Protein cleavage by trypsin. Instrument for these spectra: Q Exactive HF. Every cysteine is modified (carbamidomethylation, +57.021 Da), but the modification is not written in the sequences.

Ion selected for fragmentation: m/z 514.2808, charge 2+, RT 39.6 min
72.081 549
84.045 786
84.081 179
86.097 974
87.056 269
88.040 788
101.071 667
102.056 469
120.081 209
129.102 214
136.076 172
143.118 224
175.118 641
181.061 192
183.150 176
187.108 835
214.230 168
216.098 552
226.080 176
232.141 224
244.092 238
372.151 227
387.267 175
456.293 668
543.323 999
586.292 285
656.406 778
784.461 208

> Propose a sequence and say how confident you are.
NEQLSPIAR, 99%

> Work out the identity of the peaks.
175.118,y1
456.293,y4
543.323,y5
656.406,y6
784.461,y7
244.092,b2
372.151,b3
226.080,b2-H2O
87.056,a1
216.098,a2
84.045,immonium E-H2O
86.097,immonium L/I
101.071,immonium Q
102.056,immonium E

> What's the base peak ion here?
It is y5 at m/z 543.323: the last 5 residues (SPIAR), charge 1+.

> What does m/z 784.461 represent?
m/z: 784.461 | Ion: y7 | Description: the last 7 residues (QLSPIAR), charge 1+